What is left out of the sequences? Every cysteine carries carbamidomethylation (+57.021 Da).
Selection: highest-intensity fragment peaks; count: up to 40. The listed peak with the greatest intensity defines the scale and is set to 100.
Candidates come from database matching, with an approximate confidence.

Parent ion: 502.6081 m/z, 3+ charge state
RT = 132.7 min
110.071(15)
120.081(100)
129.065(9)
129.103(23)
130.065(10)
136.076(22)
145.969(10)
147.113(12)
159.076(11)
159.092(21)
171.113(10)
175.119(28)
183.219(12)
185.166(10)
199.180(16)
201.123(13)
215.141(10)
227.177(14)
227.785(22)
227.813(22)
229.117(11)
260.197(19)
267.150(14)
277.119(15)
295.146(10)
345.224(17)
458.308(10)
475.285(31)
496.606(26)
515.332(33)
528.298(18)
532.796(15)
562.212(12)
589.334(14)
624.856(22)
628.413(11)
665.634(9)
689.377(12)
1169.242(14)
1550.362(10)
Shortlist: {"QEAIDWLLGLAVR and a sodium ion in place of a proton (+21.982 Da), position not fixed by the fragments": "high"}
Species: Mus musculus
Ions assigned:
175.12: y1 +R
345.22: y3 +AV
458.31: y4 +L
515.33: y5 +G
628.41: y6 +L
532.80: y9++ +D[+21.9819]WL
589.33: y10++ +I
624.86: y11++ +A
689.38: y12++ +E
562.21: b5-NH3
496.61: parent-H2O+++
159.09: immonium W

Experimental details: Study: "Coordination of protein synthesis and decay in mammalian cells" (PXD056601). Sample origin: Mus musculus. The study asks how changes in global protein synthesis rates alter protein degradation and dilution rates in mammalian cells. It combines live-cell imaging and modelling with label-free proteomics of mouse fibroblasts (NIH/3T3) and mouse embryonic stem cells (CGR8) treated with cycloheximide or DMSO vehicle. The digesting enzyme was trypsin. Instrument used: Orbitrap Exploris 480. Fragmentation used: HCD.